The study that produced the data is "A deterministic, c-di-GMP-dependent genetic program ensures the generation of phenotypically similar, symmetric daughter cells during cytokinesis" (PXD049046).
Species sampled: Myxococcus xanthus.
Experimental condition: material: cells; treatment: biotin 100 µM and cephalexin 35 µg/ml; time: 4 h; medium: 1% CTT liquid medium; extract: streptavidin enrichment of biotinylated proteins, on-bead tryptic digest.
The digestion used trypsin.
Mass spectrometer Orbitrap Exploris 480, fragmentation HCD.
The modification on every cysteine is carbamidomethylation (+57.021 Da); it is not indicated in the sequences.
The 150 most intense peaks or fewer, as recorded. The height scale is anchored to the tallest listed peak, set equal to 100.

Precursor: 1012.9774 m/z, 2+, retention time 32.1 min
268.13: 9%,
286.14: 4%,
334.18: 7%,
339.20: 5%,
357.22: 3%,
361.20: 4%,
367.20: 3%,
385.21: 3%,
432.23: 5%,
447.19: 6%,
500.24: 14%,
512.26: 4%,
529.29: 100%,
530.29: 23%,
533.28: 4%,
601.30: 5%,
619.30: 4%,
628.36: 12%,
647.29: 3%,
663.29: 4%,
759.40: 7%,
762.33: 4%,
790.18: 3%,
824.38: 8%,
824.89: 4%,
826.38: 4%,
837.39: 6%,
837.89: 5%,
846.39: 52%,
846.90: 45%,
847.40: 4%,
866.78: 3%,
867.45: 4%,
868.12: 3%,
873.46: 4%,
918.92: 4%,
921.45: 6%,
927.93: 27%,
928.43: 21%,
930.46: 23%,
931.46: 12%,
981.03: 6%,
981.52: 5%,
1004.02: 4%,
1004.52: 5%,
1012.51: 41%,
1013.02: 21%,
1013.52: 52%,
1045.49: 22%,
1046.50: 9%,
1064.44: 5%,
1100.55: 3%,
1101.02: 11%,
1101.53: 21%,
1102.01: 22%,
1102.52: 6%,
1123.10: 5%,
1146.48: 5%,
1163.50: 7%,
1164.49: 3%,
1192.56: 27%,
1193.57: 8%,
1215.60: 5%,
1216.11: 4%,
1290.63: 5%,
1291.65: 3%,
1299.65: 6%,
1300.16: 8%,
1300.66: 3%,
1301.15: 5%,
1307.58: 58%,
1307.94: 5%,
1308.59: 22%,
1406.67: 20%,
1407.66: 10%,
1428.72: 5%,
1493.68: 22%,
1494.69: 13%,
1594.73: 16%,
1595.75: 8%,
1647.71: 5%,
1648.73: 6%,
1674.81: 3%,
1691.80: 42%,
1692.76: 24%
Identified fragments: {"361.20": "y2 +WR", "432.23": "y3 +A", "529.29": "y4 +P", "628.36": "y5 +V", "759.40": "y6 +M", "930.46": "y8 +GN", "1045.49": "y9 +N[Deamidated]", "1192.56": "y10 +F", "1307.58": "y11 +D", "1406.67": "y12 +V", "1493.68": "y13 +S", "1594.73": "y14 +T", "1691.80": "y15 +P", "846.39": "y15 2+", "927.93": "y16 2+ +Y", "334.18": "b3 +GIY", "619.30": "b6 +PTS", "512.26": "y4-NH3", "837.39": "y15-H2O 2+", "918.92": "y16-H2O 2+", "601.30": "b6-H2O", "1647.71": "b16-NH3", "268.13": "int(PTS-H2O)", "286.14": "int(PTS)", "385.21": "int(PTSV)", "500.24": "int(PTSVD)", "530.29": "y4 iso1", "837.89": "y15-H2O 2+ iso1", "846.90": "y15 2+ iso1", "847.40": "y15 2+ iso2", "928.43": "y16 2+ iso1", "931.46": "y8 iso1", "1046.50": "y9 iso1", "1308.59": "y11 iso1", "1407.66": "y12 iso1", "1494.69": "y13 iso1", "1595.75": "y14 iso1", "1648.73": "b16-NH3 iso1"}
Candidates, best first:
1) GIYPTSVDFN[Deamidated]GNMVPAWR [99%]
PTMs: deamidation on N10
Calculated monoisotopic mass: 2023.9462 Da
Order not shown by the fragments: G1-I2, G11-N12, W17-R18